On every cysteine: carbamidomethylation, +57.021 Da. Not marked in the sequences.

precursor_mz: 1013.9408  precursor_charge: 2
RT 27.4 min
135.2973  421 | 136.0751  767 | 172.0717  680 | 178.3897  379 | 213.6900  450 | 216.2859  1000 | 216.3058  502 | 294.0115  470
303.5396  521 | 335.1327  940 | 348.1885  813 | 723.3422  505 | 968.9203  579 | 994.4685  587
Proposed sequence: GNYFSESNIYENNFSGGK (confidence 60%)
Labelled peaks:
| m/z | ion |
|---|---|
| 335.1327 | b3 |
| 348.1885 | y4 |
| 136.0751 | imm(Y) |
| 172.0717 | b2 |
| 723.3422 | y7 |

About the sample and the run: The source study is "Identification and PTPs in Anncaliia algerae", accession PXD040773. The sample derives from Anncaliia algerae. Recorded for this sample: material: purified polar tubes from germinated spores; extract: sequential extract: 2.5% SDS, then 2.5% SDS with 100 mM DTT. Digestion protease: trypsin. MS/MS on Q Exactive HF, fragmentation by HCD.